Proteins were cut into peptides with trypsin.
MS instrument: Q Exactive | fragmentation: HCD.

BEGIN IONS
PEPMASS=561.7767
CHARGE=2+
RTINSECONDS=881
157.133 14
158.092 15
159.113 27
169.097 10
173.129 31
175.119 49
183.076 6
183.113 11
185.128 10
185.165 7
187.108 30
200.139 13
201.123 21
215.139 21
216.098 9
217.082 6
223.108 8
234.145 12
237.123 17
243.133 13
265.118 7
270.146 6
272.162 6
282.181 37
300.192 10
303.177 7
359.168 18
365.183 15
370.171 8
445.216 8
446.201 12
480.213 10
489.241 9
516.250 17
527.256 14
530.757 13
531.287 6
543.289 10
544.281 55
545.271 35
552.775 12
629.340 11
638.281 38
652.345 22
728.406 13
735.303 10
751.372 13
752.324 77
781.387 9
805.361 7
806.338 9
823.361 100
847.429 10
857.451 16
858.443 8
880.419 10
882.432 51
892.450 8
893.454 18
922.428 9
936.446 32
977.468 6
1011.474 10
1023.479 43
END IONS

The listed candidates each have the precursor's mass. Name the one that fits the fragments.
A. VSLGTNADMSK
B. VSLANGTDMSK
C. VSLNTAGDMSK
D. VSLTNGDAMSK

VSLANGTDMSK (B).

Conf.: 99%
Interpreted peaks:
823.361  y8
752.324  y7
1023.479  y10
638.281  y6
282.181  b3-H2O
936.446  y9
173.129  SL-CO internal
187.108  b2
159.113  a2
201.123  SL internal
365.183  y3
157.133  LA-CO internal
234.145  y2
552.775  parent-H2O 2+
183.113  SL-H2O internal
169.097  b2-H2O
735.303  y7-NH3
300.192  b3
480.213  y4
185.128  LA internal
806.338  y8-NH3
272.162  SLA internal
217.082  TD internal